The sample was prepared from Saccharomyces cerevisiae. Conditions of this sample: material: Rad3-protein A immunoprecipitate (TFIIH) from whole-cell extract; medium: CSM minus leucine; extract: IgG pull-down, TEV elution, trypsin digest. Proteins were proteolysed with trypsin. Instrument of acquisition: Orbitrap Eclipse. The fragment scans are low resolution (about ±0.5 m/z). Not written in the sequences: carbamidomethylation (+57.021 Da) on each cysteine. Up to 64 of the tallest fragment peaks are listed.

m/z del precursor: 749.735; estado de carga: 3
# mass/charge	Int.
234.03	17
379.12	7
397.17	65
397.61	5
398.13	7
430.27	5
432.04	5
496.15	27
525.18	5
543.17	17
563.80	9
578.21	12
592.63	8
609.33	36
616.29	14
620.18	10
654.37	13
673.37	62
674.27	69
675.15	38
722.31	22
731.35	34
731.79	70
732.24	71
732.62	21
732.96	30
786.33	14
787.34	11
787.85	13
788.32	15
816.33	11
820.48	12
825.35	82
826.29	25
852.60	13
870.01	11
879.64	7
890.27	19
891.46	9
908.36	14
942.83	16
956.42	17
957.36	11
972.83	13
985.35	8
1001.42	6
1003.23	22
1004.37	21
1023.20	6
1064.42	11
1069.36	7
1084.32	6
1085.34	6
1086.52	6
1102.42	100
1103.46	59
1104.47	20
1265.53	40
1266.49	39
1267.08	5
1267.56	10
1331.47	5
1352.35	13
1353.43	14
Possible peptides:
1. MDLVDVLHFIFMLGALEVGK (0.90)
Modifications: none
Molecular formula: C105H167N23O27S2
Calculated mass: 2246.1843 Da
Matched intensity: 17%
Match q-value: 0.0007
Protein's organism: Saccharomyces cerevisiae
Explained peaks: 432.04 (y4) | 592.63 (b10²⁺) | 616.29 (y6) | 673.37 (y7 or b6) | 722.31 (b12-H2O²⁺ or y13-H2O²⁺) | 731.35 (b12²⁺ or y13²⁺) | 786.33 (b7 or y8) | 787.85 (y14²⁺ or b13²⁺) | 816.33 (b14²⁺) | 908.36 (b16²⁺) | 972.83 (b17²⁺) | 1001.42 (y18²⁺) | 1064.42 (y10)